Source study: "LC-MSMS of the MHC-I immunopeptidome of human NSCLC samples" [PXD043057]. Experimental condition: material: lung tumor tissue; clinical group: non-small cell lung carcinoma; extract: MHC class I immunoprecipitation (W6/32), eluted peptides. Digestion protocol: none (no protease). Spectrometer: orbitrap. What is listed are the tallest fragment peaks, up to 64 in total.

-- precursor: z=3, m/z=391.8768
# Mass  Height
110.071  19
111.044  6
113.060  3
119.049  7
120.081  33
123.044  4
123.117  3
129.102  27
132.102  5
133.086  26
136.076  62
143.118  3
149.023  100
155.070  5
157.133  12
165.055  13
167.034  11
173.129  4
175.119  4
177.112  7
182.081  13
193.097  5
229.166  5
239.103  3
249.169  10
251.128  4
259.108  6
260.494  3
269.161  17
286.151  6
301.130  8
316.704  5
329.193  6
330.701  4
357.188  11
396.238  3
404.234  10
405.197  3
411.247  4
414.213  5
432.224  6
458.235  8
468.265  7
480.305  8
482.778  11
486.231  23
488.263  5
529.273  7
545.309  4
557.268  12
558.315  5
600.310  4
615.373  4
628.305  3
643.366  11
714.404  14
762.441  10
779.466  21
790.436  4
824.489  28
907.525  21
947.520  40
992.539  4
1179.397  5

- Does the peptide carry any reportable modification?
  No.

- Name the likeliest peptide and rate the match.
  ARLRYFQGY [0.99]

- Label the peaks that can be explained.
  y1 = 182.081, y2 = 239.103, b4²⁺ = 249.169, b5²⁺ = 330.701, b6²⁺ = 404.234, b7²⁺ = 468.265, b8 = 992.539, b4-NH3 = 480.305, b5-NH3 = 643.366, b6-NH3 = 790.436, b8-NH3²⁺ = 488.263, imm F = 120.081, imm Y = 136.076

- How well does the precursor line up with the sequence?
  A theoretical m/z of 391.8770 puts the error at -0.4 ppm.

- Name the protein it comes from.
  Leukotriene C4 synthase (LTC4S, Q16873), residues 89 to 97.

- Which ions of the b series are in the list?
  b4, b5, b6, b7 and b8.

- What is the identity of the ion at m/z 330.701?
  Ion b5²⁺ is the peak at m/z 330.701: the first 5 residues (ARLRY), charge 2+.